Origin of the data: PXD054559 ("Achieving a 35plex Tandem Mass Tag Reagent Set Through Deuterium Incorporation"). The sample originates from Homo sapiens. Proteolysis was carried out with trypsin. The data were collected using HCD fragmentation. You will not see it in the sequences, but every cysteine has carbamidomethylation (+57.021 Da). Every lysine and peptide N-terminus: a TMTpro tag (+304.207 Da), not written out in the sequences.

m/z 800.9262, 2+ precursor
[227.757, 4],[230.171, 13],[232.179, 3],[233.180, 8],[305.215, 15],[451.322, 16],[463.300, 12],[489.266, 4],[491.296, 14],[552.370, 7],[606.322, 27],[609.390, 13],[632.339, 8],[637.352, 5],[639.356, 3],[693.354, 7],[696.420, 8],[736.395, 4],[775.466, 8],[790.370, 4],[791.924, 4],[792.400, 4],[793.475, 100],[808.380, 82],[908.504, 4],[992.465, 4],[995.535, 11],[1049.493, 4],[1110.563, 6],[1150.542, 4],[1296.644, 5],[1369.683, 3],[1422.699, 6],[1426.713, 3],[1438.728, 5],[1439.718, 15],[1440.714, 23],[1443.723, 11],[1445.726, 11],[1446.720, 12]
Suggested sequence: WDSDPSGTK
Conf.: high, 99%
PTMs: only the fixed ones | Elemental formula: C58[13C]14H111N13[15N]4O23 | Monoisotopic mass: 1599.8390 Da | From protein: Amyloid-beta precursor protein (APP, P05067) | Protein positions: 52-60 | Organism: Homo sapiens | Neutral mass: 1599.838 Da
Fragment assignments: 305.22 tag ion, 451.32 y1, 463.30 a1, 489.27 y7-H2O(2+), 491.30 b1, 552.37 y2, 606.32 b2, 609.39 y3, 693.35 b3, 696.42 y4, 775.47 y5-H2O, 790.37 b4-H2O, 791.92 parent-H2O(2+), 793.48 y5, 808.38 b4, 908.50 y6, 992.47 b6, 995.54 y7, 1049.49 b7, 1110.56 y8, 1150.54 b8